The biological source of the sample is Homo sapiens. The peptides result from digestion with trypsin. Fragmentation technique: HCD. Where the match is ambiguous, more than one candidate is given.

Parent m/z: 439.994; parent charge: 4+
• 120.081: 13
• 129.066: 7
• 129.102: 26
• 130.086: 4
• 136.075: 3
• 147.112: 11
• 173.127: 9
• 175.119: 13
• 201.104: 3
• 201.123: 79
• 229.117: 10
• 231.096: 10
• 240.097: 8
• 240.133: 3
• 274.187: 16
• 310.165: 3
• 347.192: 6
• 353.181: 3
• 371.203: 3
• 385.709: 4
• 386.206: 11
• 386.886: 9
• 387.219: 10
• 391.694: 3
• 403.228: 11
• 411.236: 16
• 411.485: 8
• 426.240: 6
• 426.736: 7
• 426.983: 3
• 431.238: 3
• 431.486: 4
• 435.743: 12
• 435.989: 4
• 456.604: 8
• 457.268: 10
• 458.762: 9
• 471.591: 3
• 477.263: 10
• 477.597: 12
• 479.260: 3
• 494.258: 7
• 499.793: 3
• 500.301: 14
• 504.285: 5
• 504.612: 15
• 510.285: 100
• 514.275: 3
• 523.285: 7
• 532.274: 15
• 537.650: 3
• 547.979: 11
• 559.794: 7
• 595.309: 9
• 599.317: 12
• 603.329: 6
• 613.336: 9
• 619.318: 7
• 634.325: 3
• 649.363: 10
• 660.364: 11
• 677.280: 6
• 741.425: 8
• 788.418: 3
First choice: DLVRDLEKQKEEVR
Probability: 0.99
PTMs: none | Formula: C74H129N23O26 | Species: Homo sapiens | Observed mass: 1755.947 Da | Order taken from the database: R4-D5
Marked peaks:
• 120.081: 13 (none)
• 129.066: 7 (none)
• 129.102: 26 (none)
• 130.086: 4 (none)
• 136.075: 3 (none)
• 147.112: 11 (none)
• 173.127: 9 (none)
• 175.119: 13 (y1)
• 201.104: 3 (none)
• 201.123: 79 (a2)
• 229.117: 10 (b2)
• 231.096: 10 (none)
• 240.097: 8 (none)
• 240.133: 3 (none)
• 274.187: 16 (y2)
• 310.165: 3 (none)
• 347.192: 6 (none)
• 353.181: 3 (none)
• 371.203: 3 (internal VRD)
• 385.709: 4 (y6-18(2+))
• 386.206: 11 (y3-17)
• 386.886: 9 (y9(3+))
• 387.219: 10 (y9(3+) 13C)
• 391.694: 3 (none)
• 403.228: 11 (y3)
• 411.236: 16 (y13(4+))
• 411.485: 8 (y13(4+) 13C)
• 426.240: 6 (none)
• 426.736: 7 (none)
• 426.983: 3 (none)
• 431.238: 3 (none)
• 431.486: 4 (none)
• 435.743: 12 (none)
• 435.989: 4 (none)
• 456.604: 8 (none)
• 457.268: 10 (none)
• 458.762: 9 (y7(2+))
• 471.591: 3 (none)
• 477.263: 10 (y11(3+))
• 477.597: 12 (y11(3+) 13C)
• 479.260: 3 (none)
• 494.258: 7 (none)
• 499.793: 3 (none)
• 500.301: 14 (none)
• 504.285: 5 (none)
• 504.612: 15 (none)
• 510.285: 100 (y12(3+))
• 514.275: 3 (y8-18(2+))
• 523.285: 7 (y8(2+))
• 532.274: 15 (y4)
• 537.650: 3 (none)
• 547.979: 11 (y13(3+))
• 559.794: 7 (none)
• 595.309: 9 (none)
• 599.317: 12 (b5)
• 603.329: 6 (none)
• 613.336: 9 (none)
• 619.318: 7 (none)
• 634.325: 3 (none)
• 649.363: 10 (none)
• 660.364: 11 (y5)
• 677.280: 6 (none)
• 741.425: 8 (none)
• 788.418: 3 (y6)